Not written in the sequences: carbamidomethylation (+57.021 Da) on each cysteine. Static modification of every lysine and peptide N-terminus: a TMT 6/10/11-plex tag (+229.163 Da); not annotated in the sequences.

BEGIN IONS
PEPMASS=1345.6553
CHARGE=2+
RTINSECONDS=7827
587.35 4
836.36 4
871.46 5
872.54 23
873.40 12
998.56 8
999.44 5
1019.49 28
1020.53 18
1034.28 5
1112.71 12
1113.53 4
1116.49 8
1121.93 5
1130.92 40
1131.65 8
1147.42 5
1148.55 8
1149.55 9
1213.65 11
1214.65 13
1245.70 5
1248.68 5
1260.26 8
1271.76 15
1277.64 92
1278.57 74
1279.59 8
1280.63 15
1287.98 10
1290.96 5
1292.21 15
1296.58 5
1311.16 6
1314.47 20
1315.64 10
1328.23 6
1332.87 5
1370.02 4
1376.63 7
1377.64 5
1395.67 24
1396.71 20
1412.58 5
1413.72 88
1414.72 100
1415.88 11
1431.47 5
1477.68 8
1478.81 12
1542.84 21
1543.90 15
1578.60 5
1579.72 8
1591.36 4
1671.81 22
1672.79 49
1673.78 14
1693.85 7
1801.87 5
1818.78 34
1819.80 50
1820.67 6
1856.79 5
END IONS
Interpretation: DIETFYNTTVEEM[Oxidation]PMNVADLI
Probability correct: 0.90
Modifications: oxidation on M13; Calculated mass: 2689.2706 Da; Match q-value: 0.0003; Source protein: Eukaryotic initiation factor 4A-II (EIF4A2, Q14240); Position in protein: 387-407; Organism: Homo sapiens; Precursor neutral mass: 2689.296 Da; Order taken from the database: D1-E3, T4-Y6, P14-I21
Peaks accounted for: [(872.54, "y8"), (1019.49, "y9"), (1148.55, "y10"), (1277.64, "y11"), (1376.63, "y12"), (1477.68, "y13"), (1578.60, "y14"), (587.35, "b3"), (998.56, "b6"), (1112.71, "b7"), (1213.65, "b8"), (1314.47, "b9"), (1413.72, "b10"), (1542.84, "b11"), (1671.81, "b12"), (1818.78, "b13"), (1131.65, "y10-NH3"), (1296.58, "b9-H2O"), (1395.67, "b10-H2O"), (1801.87, "b13-NH3"), (873.40, "y8 M+1"), (999.44, "b6 M+1"), (1020.53, "y9 M+1"), (1113.53, "b7 M+1"), (1278.57, "y11 M+1"), (1315.64, "b9 M+1"), (1377.64, "y12 M+1"), (1543.90, "b11 M+1")]

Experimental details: The biological source of the sample is Homo sapiens. The protein sample was treated with trypsin for digestion. Peptides were fragmented with CID and the spectra were recorded on Orbitrap Fusion Lumos. Fragment masses are of low resolution, good to about 0.5 m/z.